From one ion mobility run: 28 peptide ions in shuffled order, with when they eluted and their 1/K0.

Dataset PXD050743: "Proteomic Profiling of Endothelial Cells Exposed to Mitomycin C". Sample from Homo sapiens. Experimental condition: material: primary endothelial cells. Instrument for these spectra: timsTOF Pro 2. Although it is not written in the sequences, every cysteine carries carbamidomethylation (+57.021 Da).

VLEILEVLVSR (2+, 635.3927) RT 61.8 min; 1/K0 = 0.988
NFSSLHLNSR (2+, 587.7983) RT 52.5 min; 1/K0 = 0.907
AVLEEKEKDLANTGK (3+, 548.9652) RT 11.5 min; 1/K0 = 0.821
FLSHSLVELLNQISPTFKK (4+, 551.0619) RT 58.3 min; 1/K0 = 0.873
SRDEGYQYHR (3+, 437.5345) RT 6.2 min; 1/K0 = 0.732
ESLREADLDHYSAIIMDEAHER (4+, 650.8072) RT 38.4 min; 1/K0 = 0.934
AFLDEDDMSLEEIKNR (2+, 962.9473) RT 37.0 min; 1/K0 = 1.168
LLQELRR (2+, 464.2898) RT 12.5 min; 1/K0 = 0.831
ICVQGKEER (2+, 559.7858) RT 6.8 min; 1/K0 = 0.951
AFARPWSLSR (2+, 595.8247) RT 23.2 min; 1/K0 = 0.942
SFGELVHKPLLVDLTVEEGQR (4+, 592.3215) RT 46.4 min; 1/K0 = 0.892
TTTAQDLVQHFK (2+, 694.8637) RT 25.3 min; 1/K0 = 1.043
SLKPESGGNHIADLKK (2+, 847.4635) RT 9.6 min; 1/K0 = 1.092
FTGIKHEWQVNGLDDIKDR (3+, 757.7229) RT 27.5 min; 1/K0 = 1.027
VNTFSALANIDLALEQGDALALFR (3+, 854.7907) RT 64.0 min; 1/K0 = 1.120
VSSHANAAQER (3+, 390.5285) RT 2.7 min; 1/K0 = 0.717
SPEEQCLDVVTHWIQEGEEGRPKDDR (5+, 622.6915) RT 45.0 min; 1/K0 = 0.869
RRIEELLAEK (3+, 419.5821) RT 15.4 min; 1/K0 = 0.783
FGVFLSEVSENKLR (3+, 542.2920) RT 39.6 min; 1/K0 = 0.842
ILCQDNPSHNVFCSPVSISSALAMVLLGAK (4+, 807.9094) RT 63.6 min; 1/K0 = 1.019
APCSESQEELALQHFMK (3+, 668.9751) RT 34.8 min; 1/K0 = 0.942
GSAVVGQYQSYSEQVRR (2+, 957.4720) RT 17.3 min; 1/K0 = 1.186
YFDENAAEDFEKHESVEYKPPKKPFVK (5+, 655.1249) RT 27.3 min; 1/K0 = 0.922
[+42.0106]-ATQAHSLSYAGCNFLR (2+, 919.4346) RT 35.8 min; 1/K0 = 1.146
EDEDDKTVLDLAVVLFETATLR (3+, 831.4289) RT 64.2 min; 1/K0 = 1.080
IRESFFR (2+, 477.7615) RT 16.9 min; 1/K0 = 0.832
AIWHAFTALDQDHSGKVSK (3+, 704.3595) RT 26.3 min; 1/K0 = 0.927
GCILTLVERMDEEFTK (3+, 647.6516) RT 58.4 min; 1/K0 = 0.839